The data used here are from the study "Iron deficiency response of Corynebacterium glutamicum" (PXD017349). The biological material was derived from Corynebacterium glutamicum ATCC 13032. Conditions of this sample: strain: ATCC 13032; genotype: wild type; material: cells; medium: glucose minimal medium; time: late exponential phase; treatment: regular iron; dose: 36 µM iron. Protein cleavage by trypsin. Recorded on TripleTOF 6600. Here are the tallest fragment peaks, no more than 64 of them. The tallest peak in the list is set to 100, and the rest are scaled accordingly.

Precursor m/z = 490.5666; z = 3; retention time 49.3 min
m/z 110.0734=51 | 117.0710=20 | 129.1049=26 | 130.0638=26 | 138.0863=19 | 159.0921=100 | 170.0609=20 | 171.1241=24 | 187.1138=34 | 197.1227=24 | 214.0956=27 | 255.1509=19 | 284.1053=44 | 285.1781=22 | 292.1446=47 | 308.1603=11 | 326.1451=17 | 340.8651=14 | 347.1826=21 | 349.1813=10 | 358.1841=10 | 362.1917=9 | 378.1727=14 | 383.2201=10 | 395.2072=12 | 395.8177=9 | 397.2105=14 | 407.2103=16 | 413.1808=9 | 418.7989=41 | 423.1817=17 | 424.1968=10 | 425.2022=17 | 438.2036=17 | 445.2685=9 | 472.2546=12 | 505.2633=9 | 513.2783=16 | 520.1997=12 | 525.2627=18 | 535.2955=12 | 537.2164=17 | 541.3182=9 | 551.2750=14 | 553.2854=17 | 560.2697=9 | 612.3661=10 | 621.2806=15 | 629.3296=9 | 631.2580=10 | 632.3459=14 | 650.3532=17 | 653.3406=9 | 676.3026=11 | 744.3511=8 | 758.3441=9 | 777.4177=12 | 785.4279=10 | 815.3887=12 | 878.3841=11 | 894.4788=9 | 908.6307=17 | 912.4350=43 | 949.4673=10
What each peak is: y_5 621.2806; y_6 758.3441; y_8 912.4350; b_8++ 425.2022; internal PGHM 423.1817; internal PGHMK 551.2750; H immonium 110.0734; W immonium 159.0921
Call: SGLWNPGHMKVDE
Certainty: fairly confident, 90%
PTMs: none | Calculated monoisotopic mass: 1468.6769 Da | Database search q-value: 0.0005 | Source protein: Hypothetical membrane protein (Cgl0187, Q8NTW5) | Protein's organism: Corynebacterium glutamicum | Precursor neutral mass: 1468.678 Da | Order not shown by the fragments: S1-N5, P6-G7, M9-E13